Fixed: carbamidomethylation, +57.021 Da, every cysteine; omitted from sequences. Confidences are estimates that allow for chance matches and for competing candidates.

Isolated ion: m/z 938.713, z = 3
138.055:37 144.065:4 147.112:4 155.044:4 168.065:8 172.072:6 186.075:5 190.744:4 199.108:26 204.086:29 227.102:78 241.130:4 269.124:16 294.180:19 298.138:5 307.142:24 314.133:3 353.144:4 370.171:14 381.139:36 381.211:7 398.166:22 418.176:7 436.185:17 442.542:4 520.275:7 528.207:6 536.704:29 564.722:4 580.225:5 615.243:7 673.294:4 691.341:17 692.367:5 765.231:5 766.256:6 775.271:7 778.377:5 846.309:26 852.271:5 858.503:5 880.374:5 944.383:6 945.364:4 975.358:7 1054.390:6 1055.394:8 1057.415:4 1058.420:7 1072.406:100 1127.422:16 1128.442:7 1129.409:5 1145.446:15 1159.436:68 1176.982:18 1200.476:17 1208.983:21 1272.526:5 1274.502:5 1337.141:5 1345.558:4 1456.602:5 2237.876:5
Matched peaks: no ion series assigned
Leading candidate: unknown
Measured neutral mass: 2813.117 Da

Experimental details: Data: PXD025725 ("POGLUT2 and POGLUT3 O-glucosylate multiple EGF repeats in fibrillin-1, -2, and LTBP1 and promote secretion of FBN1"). The sample originates from Homo sapiens. Sample details: strain: HEK293T; material: recombinant protein purified from conditioned medium; genotype: POGLUT2 and POGLUT3 double knockout; protein: FBN1 C-terminal fragment. The proteins underwent trypsin digestion. Spectra from Q Exactive, fragmentation method HCD.